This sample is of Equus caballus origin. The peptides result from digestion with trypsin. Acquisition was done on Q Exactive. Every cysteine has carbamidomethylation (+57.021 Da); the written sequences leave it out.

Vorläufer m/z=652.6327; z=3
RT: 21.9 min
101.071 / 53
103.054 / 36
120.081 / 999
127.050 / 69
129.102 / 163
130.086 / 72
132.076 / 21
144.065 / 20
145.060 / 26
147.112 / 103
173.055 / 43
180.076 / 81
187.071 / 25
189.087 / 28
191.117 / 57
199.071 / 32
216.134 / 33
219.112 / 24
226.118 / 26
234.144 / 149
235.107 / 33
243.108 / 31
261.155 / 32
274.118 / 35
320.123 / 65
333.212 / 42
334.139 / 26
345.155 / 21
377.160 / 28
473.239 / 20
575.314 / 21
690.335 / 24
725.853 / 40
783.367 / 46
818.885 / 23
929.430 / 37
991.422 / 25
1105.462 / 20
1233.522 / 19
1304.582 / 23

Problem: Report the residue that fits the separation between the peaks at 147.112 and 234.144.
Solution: Observed difference: 87.032. Matching residue: serine (S). Residue mass: 87.032.

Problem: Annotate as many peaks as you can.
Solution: 101.071 is immonium Q, 120.081 is immonium F, 129.102 is y1-H2O, 130.086 is y1-NH3, 145.060 is a2, 147.112 is y1, 173.055 is b2, 187.071 is int. AD, 191.117 is int. FA-CO, 216.134 is y2-H2O, 219.112 is int. FA, 234.144 is y2, 243.108 is int. NQ, 320.123 is b3, 333.212 is y3, 334.139 is int. DFA, 575.314 is y5, 690.335 is y12++, 725.853 is y13++, 783.367 is y14++, 818.885 is y15++

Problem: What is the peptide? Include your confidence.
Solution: GDFADAGNRDNTFNQVSK - secure

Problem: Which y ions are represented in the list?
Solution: y1, y2, y3, y5, y12, y13, y14 and y15.

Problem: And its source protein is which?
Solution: Fibrinogen alpha chain (FGA, A0A3Q2HTG2), residues 112 to 129.

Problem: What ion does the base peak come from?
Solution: m/z 120.081 is labelled immonium F, which refers to the immonium ion of phenylalanine.

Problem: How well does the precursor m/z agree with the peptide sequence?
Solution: Calc. m/z 652.6329, error -0.3 ppm.